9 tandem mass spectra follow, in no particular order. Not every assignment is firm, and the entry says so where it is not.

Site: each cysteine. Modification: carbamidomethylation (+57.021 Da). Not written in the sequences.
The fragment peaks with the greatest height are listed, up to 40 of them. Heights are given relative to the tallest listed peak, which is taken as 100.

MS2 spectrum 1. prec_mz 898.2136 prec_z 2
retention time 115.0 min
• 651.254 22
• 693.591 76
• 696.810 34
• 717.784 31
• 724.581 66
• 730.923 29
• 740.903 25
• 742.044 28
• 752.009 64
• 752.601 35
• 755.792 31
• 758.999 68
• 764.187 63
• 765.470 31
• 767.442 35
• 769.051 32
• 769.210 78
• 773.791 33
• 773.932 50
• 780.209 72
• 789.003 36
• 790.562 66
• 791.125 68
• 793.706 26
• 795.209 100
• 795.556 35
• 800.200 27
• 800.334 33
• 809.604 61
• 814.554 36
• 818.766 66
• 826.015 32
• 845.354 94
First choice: no confident match

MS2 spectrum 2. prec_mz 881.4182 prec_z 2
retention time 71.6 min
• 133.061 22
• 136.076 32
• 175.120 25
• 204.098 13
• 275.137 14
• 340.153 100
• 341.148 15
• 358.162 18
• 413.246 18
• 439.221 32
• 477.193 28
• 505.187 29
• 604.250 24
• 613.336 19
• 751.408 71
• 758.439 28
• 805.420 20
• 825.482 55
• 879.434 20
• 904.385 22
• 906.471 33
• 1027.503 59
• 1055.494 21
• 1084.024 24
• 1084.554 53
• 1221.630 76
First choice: none found

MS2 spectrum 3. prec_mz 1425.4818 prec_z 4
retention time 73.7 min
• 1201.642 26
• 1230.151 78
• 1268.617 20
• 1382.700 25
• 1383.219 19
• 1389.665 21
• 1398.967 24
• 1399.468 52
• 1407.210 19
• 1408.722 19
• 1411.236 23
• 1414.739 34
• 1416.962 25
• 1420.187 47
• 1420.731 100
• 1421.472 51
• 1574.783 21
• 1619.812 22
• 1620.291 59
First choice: unidentified

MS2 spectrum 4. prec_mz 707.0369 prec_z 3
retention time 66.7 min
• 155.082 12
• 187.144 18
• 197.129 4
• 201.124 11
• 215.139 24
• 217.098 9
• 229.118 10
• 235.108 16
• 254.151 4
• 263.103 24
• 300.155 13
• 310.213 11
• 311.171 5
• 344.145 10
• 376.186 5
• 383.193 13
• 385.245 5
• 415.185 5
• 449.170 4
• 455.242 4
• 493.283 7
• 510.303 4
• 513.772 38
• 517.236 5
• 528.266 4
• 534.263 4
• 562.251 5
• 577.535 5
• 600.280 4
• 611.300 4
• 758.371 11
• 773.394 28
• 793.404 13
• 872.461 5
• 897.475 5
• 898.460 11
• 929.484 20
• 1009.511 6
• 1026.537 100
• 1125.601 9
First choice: unknown

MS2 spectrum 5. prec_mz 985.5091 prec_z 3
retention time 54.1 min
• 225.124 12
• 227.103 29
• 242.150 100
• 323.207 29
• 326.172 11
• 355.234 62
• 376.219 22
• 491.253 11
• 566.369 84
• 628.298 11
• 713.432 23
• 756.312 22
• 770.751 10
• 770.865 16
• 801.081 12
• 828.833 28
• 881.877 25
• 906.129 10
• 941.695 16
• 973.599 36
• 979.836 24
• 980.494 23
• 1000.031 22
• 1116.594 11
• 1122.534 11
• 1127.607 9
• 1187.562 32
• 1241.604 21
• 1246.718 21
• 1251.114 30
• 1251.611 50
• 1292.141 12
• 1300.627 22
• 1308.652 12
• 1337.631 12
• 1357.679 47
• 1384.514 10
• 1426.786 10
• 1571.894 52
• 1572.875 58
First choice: unknown

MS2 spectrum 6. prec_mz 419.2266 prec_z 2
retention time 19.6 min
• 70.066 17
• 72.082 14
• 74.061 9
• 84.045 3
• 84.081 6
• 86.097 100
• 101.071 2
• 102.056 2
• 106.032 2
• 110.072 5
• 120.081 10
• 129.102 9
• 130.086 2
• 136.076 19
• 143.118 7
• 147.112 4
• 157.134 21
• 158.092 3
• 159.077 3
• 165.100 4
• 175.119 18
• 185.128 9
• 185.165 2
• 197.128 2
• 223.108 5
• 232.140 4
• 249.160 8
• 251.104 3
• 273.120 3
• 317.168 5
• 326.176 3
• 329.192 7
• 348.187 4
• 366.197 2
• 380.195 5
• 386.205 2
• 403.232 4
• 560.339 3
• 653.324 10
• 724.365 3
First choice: LASYLDR
ID confidence: 0.65
Other possibilities: something unlisted [0.35]
Assignments:
• 70.066 17 "n/a"
• 72.082 14 "n/a"
• 74.061 9 "n/a"
• 84.045 3 "n/a"
• 84.081 6 "n/a"
• 86.097 100 "imm. L/I"
• 101.071 2 "n/a"
• 102.056 2 "n/a"
• 106.032 2 "n/a"
• 110.072 5 "n/a"
• 120.081 10 "n/a"
• 129.102 9 "n/a"
• 130.086 2 "n/a"
• 136.076 19 "imm. Y"
• 143.118 7 "n/a"
• 147.112 4 "n/a"
• 157.134 21 "a2"
• 158.092 3 "y1-NH3"
• 159.077 3 "internal AS"
• 165.100 4 "n/a"
• 175.119 18 "y1"
• 185.128 9 "b2"
• 185.165 2 "n/a"
• 197.128 2 "n/a"
• 223.108 5 "internal SY-CO"
• 232.140 4 "n/a"
• 249.160 8 "n/a"
• 251.104 3 "internal SY"
• 273.120 3 "y2-NH3"
• 317.168 5 "n/a"
• 326.176 3 "n/a"
• 329.192 7 "n/a"
• 348.187 4 "n/a"
• 366.197 2 "n/a"
• 380.195 5 "n/a"
• 386.205 2 "y3-NH3"
• 403.232 4 "y3"
• 560.339 3 "n/a"
• 653.324 10 "y5"
• 724.365 3 "y6"

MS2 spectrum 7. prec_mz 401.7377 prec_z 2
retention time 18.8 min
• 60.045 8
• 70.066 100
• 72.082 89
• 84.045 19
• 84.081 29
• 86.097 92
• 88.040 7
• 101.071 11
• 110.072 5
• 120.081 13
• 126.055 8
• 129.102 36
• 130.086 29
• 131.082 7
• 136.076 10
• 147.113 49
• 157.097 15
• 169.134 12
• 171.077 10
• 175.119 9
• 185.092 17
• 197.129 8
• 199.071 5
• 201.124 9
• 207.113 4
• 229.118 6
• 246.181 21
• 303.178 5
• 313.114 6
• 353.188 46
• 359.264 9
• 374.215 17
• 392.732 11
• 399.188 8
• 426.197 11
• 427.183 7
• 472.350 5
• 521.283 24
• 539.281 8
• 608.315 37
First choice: QSDLLVK
ID confidence: 0.85
Other possibilities: something unlisted [0.15]
Chemical formula: C35H63N9O12
Calculated monoisotopic mass: 801.4596 Da
Assignments:
• 60.045 8 "imm. S"
• 70.066 100 "n/a"
• 72.082 89 "imm. V"
• 84.045 19 "imm. Q-NH3"
• 84.081 29 "imm. K-NH3"
• 86.097 92 "imm. L/I"
• 88.040 7 "imm. D"
• 101.071 11 "a1"
• 110.072 5 "n/a"
• 120.081 13 "n/a"
• 126.055 8 "n/a"
• 129.102 36 "y1-H2O"
• 130.086 29 "y1-NH3"
• 131.082 7 "n/a"
• 136.076 10 "n/a"
• 147.113 49 "y1"
• 157.097 15 "n/a"
• 169.134 12 "n/a"
• 171.077 10 "n/a"
• 175.119 9 "n/a"
• 185.092 17 "n/a"
• 197.129 8 "n/a"
• 199.071 5 "b2-NH3"
• 201.124 9 "internal DL-CO"
• 207.113 4 "n/a"
• 229.118 6 "internal DL"
• 246.181 21 "y2"
• 303.178 5 "n/a"
• 313.114 6 "b3-H2O"
• 353.188 46 "n/a"
• 359.264 9 "y3"
• 374.215 17 "n/a"
• 392.732 11 "precursor-H2O++"
• 399.188 8 "n/a"
• 426.197 11 "b4-H2O"
• 427.183 7 "b4-NH3"
• 472.350 5 "y4"
• 521.283 24 "n/a"
• 539.281 8 "b5-H2O"
• 608.315 37 "n/a"

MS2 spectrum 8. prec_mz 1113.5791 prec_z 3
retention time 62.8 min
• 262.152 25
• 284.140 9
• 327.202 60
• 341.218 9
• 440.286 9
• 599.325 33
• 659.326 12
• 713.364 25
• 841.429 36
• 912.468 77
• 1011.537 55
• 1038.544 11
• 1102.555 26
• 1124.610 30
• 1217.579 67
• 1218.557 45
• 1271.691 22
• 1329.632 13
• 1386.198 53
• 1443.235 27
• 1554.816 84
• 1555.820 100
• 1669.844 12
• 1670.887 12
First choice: unknown

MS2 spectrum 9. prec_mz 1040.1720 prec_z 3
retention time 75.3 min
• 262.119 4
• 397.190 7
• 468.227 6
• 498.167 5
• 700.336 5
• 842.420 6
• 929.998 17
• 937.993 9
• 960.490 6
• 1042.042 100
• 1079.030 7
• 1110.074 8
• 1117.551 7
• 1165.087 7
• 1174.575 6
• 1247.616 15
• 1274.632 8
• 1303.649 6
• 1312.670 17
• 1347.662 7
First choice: no confident match

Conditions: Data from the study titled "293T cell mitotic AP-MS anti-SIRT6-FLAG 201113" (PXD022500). The sample was prepared from Homo sapiens. Sample details: strain: HEK293T; material: cells; treatment: paclitaxel (mitotic arrest); time: mitosis; medium: DMEM with 10% fetal bovine serum; extract: anti-FLAG immunoprecipitation, in-gel digest. Cleaved with trypsin. Recorded with HCD fragmentation (instrument: Q Exactive HF).